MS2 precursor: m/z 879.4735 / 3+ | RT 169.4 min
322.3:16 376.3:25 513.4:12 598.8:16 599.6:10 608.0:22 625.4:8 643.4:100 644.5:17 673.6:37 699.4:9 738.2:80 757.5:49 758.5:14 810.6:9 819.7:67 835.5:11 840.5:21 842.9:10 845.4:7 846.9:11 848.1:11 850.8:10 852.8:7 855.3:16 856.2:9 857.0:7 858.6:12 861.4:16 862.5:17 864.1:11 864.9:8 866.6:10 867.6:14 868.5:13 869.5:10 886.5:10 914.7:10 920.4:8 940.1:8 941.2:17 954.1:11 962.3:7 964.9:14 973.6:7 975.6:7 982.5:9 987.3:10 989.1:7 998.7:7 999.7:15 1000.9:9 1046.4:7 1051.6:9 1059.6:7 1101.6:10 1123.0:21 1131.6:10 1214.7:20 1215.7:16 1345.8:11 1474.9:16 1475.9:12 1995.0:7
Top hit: (+229.16)-GIIWGEDTLMEYLENPK(+42.01)K(+229.16) (almost certain)
Mass error: +0.5 ppm | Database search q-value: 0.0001 | Protein: Cytochrome c (CYCS, P99999) | Position in protein: 57-74 | Taxon: Homo sapiens | Observed mass: 2635.399 Da | Residues whose order the peaks leave open: G1-I3, E6-T8
Peaks accounted for:
  322.3 y3²⁺
  376.3 y1
  513.4 b3
  598.8 b9-H2O²⁺
  608.0 b9²⁺
  625.4 y3-H2O
  643.4 y3
  644.5 y3+i
  673.6 b10²⁺
  699.4 b4
  738.2 b11²⁺
  757.5 y4
  758.5 y4+i
  810.6 b12-H2O²⁺ or y11-NH3²⁺
  819.7 b12²⁺
  886.5 y5
  941.2 y13²⁺
  999.7 y6
  1046.4 b16²⁺
  1101.6 b8
  1131.6 b17²⁺
  1214.7 b9
  1215.7 b9+i
  1345.8 b10
  1474.9 b11
  1475.9 b11+i

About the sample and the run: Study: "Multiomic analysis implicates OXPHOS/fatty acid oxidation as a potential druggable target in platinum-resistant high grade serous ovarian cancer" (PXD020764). The sample is from Homo sapiens. The sample: material: cells; health: high grade serous ovarian cancer; extract: acetyl-lysine peptide enrichment (acetylome); multiplexed conditions: cell line pairs (platinum-sensitive and resistant), carboplatin 8 h, 24 h or vehicle, plus bridge channel. Cleavage enzyme: trypsin. Note that the data were acquired on Orbitrap Fusion with CID fragmentation. Expect fragment mass errors of up to 0.5 m/z.